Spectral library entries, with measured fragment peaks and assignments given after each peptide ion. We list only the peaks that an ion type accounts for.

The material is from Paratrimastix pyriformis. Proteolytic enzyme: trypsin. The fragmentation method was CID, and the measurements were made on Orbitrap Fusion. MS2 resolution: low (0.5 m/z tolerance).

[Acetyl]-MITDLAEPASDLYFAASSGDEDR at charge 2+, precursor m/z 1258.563
419.27 104 y3
503.20 144 b4
616.11 242 b5
678.14 239 y6
687.35 413 b6
765.17 999 y7
816.32 291 b7
817.34 147 b7 M+1
836.14 194 y8
907.36 575 y9
908.21 171 y9 M+1
1036.45 176 y10-H2O
1054.49 721 y10
1055.45 354 y10 M+1
1168.53 339 b11-H2O
1169.43 144 b11-H2O M+1
1172.37 334 y22 2+
1299.73 126 b12
1330.70 122 y12
1609.85 331 b14
1610.90 314 b14 M+1
1700.92 797 y16
1829.93 105 y17
Estimated probability: 99%

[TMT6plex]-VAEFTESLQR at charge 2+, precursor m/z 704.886
286.24 63 y2-NH3
301.30 188 a1
303.27 35 y2
329.34 333 b1
400.26 217 b2
416.30 49 y3
486.26 31 y4-NH3
503.27 668 y4
529.41 448 b3
632.30 62 y5
676.40 317 b4
696.03 625 p-H2O 2+
733.40 164 y6
777.35 197 b5
862.47 46 y7-H2O
880.51 522 y7
888.48 120 b6-H2O
906.56 724 b6
975.49 159 b7-H2O
991.46 42 y8-H2O
993.58 259 b7
1009.61 328 y8
1062.52 31 y9-H2O
1078.63 33 a8
1080.69 999 y9
1088.76 213 b8-H2O
1106.66 143 b8
1206.73 31 a9
1234.75 243 b9
1235.59 53 b9 M+1
Estimated probability: 99%

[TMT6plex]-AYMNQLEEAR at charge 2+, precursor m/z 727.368
246.12 131 y2
273.38 62 a1
375.27 95 y3
464.31 134 b2
595.33 120 b3
617.30 59 y5
709.37 194 b4
718.53 999 p-H2O 2+
745.31 108 y6
837.45 231 b5
859.52 121 y7
950.49 151 b6
990.48 122 y8
1079.65 222 b7
1153.66 202 y9
1208.70 458 b8
Estimated probability: 99%

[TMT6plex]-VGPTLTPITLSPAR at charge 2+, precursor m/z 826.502
301.32 135 a1
326.26 73 y3-NH3
329.23 259 b1
343.25 41 y3
386.32 185 b2
413.29 27 y4-NH3
430.29 49 y4
543.43 36 y5
556.45 25 a4
584.34 65 b4
644.44 29 y6
669.47 75 a5
679.45 20 b5-H2O
697.43 145 b5
698.41 21 b5 M+1
780.51 59 b6-H2O
798.51 338 b6
817.54 297 p-H2O 2+
854.59 388 y8
955.63 285 y9
1008.58 69 b8
1068.74 84 y10
1091.73 43 b9-H2O
1109.74 60 b9
1204.82 32 b10-H2O
1223.00 111 b10
1266.93 371 y12
1305.89 31 y13-H2O
1309.94 161 b11
1323.95 999 y13
1324.98 84 y13 M+1
1477.97 61 b13
Estimated probability: 99%

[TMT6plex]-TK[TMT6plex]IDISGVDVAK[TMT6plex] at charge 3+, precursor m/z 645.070
344.88 22 b2 2+
376.42 76 y1
401.47 27 b3 2+
447.44 176 y2
448.53 11 y2 M+1
458.91 999 b4 2+
515.43 98 b5 2+
546.41 202 y3
547.45 19 y3 M+1
558.87 116 b6 2+
578.44 28 b7-H2O 2+
587.44 224 b7 2+
636.97 137 b8 2+
661.50 185 y4
685.56 24 b9-H2O 2+
694.50 528 b9 2+
744.06 170 b10 2+
760.42 32 y5
779.59 77 b11 2+
817.66 82 y6
904.74 90 y7
916.79 23 b4
1017.89 306 y8
1132.80 11 y9
Estimated probability: 99%